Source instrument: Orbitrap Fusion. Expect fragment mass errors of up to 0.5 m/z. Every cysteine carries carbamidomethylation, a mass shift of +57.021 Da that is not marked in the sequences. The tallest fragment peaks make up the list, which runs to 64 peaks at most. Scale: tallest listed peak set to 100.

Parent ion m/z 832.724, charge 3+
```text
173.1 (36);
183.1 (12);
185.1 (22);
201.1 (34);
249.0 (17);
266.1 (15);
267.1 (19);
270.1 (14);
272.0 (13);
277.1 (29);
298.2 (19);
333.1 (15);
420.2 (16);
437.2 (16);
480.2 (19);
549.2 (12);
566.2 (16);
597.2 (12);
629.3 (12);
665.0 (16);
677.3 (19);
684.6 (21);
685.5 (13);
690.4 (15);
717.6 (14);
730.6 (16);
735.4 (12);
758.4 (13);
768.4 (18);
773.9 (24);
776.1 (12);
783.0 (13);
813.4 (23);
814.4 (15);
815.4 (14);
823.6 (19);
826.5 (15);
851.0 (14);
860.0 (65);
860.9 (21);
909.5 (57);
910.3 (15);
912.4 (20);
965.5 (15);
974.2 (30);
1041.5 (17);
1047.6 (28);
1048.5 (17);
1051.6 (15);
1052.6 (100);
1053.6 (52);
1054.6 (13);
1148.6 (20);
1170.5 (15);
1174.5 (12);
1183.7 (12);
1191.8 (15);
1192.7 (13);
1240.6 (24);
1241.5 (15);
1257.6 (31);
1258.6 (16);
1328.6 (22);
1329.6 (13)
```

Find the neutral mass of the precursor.
Taking the proton mass 1.00728 off the m/z and then multiplying by 3 gives 2495.150 Da.

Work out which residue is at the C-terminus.
Lysine (K).

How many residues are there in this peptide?
It contains 22 residues.

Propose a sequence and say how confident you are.
ISSDFEVGDSMASEEVK(+8.01)QEHQK(+8.01)
Conf.: 99%

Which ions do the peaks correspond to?
173.1 is a2, 183.1 is b2-H2O, 201.1 is b2, 266.1 is y2-NH3, 270.1 is b3-H2O, 420.2 is y3, 549.2 is y4, 629.3 is y10++, 665.0 is y11++, 677.3 is y5, 730.6 is y12++, 773.9 is y13++, 813.4 is y6, 814.4 is y6 isotope, 851.0 is y15-H2O++, 860.0 is y15++, 909.5 is y16++, 912.4 is y7, 974.2 is y17++, 1041.5 is y8, 1047.6 is y18++, 1148.6 is y20++, 1170.5 is y9, 1240.6 is y10-NH3, 1241.5 is y10-NH3 isotope, 1257.6 is y10, 1258.6 is y10 isotope, 1328.6 is y11, 1329.6 is y11 isotope

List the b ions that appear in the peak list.
b2.

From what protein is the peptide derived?
Conserved oligomeric Golgi complex subunit 4 (COG4, Q9H9E3), residues 377 to 398.

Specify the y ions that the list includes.
y3, y4, y5, y6, y7, y8, y9, y10, y11, y12, y13, y15, y16, y17, y18 and y20.